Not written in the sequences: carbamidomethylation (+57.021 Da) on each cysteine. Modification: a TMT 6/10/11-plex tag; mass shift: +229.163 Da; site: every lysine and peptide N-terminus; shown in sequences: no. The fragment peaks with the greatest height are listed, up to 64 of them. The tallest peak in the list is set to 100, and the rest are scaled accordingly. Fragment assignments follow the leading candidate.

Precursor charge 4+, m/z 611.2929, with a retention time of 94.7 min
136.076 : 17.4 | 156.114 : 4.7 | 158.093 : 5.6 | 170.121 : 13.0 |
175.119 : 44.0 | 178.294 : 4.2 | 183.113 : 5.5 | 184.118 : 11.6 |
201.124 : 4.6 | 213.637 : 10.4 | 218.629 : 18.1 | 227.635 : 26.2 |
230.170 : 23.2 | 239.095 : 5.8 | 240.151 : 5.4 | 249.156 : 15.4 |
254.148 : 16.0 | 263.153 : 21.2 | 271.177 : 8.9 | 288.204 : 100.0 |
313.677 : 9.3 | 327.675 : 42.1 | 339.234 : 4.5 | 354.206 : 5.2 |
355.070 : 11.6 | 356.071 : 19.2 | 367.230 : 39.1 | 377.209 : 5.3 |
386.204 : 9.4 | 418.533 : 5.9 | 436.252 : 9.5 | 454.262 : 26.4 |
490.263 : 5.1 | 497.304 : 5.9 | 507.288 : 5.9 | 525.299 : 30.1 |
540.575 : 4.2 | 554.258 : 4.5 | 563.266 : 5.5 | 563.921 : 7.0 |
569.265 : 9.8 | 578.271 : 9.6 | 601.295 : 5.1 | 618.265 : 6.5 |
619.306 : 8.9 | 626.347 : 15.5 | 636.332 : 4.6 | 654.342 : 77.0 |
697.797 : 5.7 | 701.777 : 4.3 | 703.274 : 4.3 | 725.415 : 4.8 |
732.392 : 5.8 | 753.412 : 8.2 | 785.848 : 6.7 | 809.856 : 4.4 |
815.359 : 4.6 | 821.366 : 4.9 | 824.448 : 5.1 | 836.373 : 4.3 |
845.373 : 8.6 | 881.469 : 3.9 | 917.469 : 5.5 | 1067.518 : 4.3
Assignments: {"175.12": "y1", "288.20": "y2", "490.26": "y4", "619.31": "y5", "732.39": "y6", "917.47": "y8", "809.86": "y14^2", "845.37": "y15^2", "367.23": "b1", "184.12": "b1^2", "454.26": "b2", "227.64": "b2^2", "525.30": "b3", "263.15": "b3^2", "654.34": "b4", "327.68": "b4^2", "753.41": "b5", "377.21": "b5^2", "824.45": "b6", "881.47": "b7", "158.09": "y1-17", "271.18": "y2-17", "386.20": "y3-17", "601.30": "y5-18", "836.37": "y15-18^2", "436.25": "b2-18", "218.63": "b2-18^2", "507.29": "b3-18", "254.15": "b3-18^2", "636.33": "b4-18", "697.80": "b11-18^2", "339.23": "a1", "497.30": "a3", "626.35": "a4", "725.42": "a5", "183.11": "internal SI-18", "201.12": "internal SI", "136.08": "immonium Y", "230.17": "tag ion"}
Shortlist: {"HSAEVAGYQDSIGQLESDLR with a calcium ion in place of two protons (+37.947 Da); the site is not settled": 0.90}
Species: Mus musculus; Observed mass: 2441.142 Da

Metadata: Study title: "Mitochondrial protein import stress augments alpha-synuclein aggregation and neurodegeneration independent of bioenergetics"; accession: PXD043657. Sample source (organism): Mus musculus. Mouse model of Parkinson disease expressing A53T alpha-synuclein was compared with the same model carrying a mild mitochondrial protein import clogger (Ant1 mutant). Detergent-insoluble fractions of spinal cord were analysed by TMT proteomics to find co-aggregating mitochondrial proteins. The sample: material: spinal cord, Triton X-100 insoluble fraction; extract: 0.5% Triton X-100 insoluble fraction. The digestion used trypsin. Measurements were performed with Orbitrap Fusion Lumos as the instrument.